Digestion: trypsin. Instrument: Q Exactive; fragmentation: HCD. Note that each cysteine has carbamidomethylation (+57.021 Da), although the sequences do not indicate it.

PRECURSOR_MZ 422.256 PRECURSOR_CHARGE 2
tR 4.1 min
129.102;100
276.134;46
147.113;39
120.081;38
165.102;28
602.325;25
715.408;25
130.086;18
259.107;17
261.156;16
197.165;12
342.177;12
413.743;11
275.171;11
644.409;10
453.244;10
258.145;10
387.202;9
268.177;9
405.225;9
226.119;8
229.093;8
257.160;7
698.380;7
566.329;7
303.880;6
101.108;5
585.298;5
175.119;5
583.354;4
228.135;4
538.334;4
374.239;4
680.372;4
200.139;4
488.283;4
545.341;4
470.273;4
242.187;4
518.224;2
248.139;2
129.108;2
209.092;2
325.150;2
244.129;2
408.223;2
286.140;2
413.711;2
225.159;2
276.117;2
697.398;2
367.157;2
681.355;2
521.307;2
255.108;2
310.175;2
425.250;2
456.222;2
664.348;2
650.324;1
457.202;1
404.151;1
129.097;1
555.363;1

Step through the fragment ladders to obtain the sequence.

The precursor ion at m/z 422.256 carries charge 2+, so its neutral mass is 842.497 Da.

We read the y series from the C-terminus, starting from water plus a proton (19.018):
y1 147.113: +128.095 = K
y2 261.156: +114.043 = N
y3 374.239: +113.083 = L/I
y4 488.283: +114.044 = N
y5 602.325: +114.042 = N
y6 715.408: +113.083 = L/I
Last y ion to MH+: 128.10 = K

b series | from N-terminus | start H+ (1.007):
b2 242.187: +241.180 = tentatively K + L/I, order unknown
b4 470.273: +228.086 = tentatively M + P, or N + N, order unknown
b5 583.354: +113.081 = L/I
b6 697.398: +114.044 = N
Step from the last b ion to MH+ less water: 128.10 = K

KINNLNK, calculated mass 842.497 Da, is the peptide that was matched. Telling L from I takes more than these masses.

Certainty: high
Alternative assignments: KLNNLNK (very low)
Labelled peaks (top candidate):
147.113 y1
261.156 y2
374.239 y3
488.283 y4
602.325 y5
715.408 y6
242.187 b2
470.273 b4
583.354 b5
697.398 b6
129.102 y1-18
130.086 y1-17
244.129 y2-17
585.298 y5-17
698.380 y6-17
225.159 b2-17
453.244 b4-17
566.329 b5-17
680.372 b6-17
101.108 a1
555.363 a5
413.743 precursor-17^2+
342.177 INN internal
456.222 NNLN internal